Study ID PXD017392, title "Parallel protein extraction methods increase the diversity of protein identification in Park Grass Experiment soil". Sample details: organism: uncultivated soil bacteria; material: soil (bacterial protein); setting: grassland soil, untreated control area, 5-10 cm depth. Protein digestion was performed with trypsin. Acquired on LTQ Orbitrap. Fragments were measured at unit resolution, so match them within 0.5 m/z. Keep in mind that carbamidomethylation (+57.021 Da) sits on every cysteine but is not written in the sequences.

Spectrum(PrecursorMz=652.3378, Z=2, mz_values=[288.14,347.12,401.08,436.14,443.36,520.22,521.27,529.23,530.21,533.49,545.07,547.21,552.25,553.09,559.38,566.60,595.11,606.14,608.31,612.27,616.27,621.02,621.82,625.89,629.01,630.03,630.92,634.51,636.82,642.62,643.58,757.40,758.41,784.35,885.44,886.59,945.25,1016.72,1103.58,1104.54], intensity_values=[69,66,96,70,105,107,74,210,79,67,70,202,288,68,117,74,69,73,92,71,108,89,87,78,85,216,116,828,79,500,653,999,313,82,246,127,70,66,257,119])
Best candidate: TVSMQPTDGLVR
Confidence: probable, 90%
Runners-up: none
PTMs: none | Molecular formula: C54H94N16O19S | Error: +0.7 ppm | Explained intensity: 54% | Bond coverage: 5 of 11 | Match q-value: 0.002 | Observed mass: 1302.661 Da
Fragment annotation: y7 at 757.40 | precursor-H2O²⁺ at 643.58 | y7 13C at 758.41 | y10²⁺ at 552.25 | y10 at 1103.58 | y8 at 885.44 | b5-H2O at 529.23 | b5 at 547.21 | y8 13C at 886.59 | y10 13C at 1104.54 | y5 at 559.38 | a6 at 616.27 | y8²⁺ at 443.36 | b4-H2O at 401.08 | b3 at 288.14